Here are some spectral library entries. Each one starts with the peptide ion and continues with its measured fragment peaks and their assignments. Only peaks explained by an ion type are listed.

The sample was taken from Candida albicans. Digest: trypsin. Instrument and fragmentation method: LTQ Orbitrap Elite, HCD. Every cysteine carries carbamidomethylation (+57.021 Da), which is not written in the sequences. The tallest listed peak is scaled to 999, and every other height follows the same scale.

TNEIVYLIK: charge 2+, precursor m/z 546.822
102.056	206	Imm-E
129.103	941	y1-H2O
130.087	512	y1-NH3
136.077	686	Imm-Y
147.114	890	y1
188.104	185	a2
198.089	149	b2-H2O
199.073	405	b2-NH3
216.099	999	b2
242.188	95	y2-H2O
260.199	590	y2
328.115	258	b3-NH3
342.205	228	int. EIV
345.142	354	b3
373.283	281	y3
376.225	638	int. IVY
489.313	153	int. IVYL
505.267	214	int. EIVY
536.347	434	y4
635.417	710	y5
748.498	321	y6
877.549	274	y7
Confidence: 99%

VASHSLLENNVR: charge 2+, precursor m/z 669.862
110.072	830	Imm-H
143.119	144	a2
158.094	54	y1-NH3
171.114	165	b2
175.120	289	y1
197.105	197	int. SH-CO
201.125	65	int. SL
207.089	73	int. SH-H2O
225.100	505	int. SH
244.094	57	int. EN
258.146	48	b3
274.188	38	y2
278.127	34	int. ASH-H2O
294.121	71	int. SHS-H2O
296.136	59	int. ASH
312.130	97	int. SHS
367.211	164	a4
377.196	74	b4-H2O
383.167	38	int. ASHS
395.206	116	b4
454.244	39	a5
464.229	56	b5-H2O
482.238	121	b5
502.277	154	y4
532.289	166	y9-H2O++
541.294	294	y9++
575.805	103	y10-H2O++
584.810	159	y10++
595.323	55	b6
611.323	42	y11-H2O++
620.328	107	y11++
631.320	271	y5
660.861	108	parent-H2O++
708.409	34	b7
744.404	413	y6
857.489	465	y7
926.513	62	y8-H2O
944.521	999	y8
1081.584	87	y9
1168.619	98	y10
Confidence: 99%

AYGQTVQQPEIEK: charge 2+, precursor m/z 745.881
101.072	265	Imm-Q
129.103	345	y1-H2O
130.087	174	y1-NH3
136.077	999	Imm-Y
147.114	381	y1
173.130	85	int. TV-CO
186.088	178	int. GQ
201.125	157	int. TV
207.114	753	a2
227.104	152	int. PE
228.136	87	int. VQ
235.109	387	b2
257.126	313	int. QQ
258.148	192	y2-H2O
269.126	134	int. GQT-H2O
276.157	232	y2
287.137	92	int. GQT
292.131	288	b3
349.153	92	int. YGQ
371.230	126	y3-H2O
389.241	116	y3
469.233	105	int. PEIE
600.320	129	y10++
615.338	723	y5
725.386	117	y6-H2O
726.375	200	y6-NH3
854.434	193	y7-NH3
871.456	231	y7
970.527	201	y8
1071.570	259	y9
1256.658	127	y11
Confidence: 99%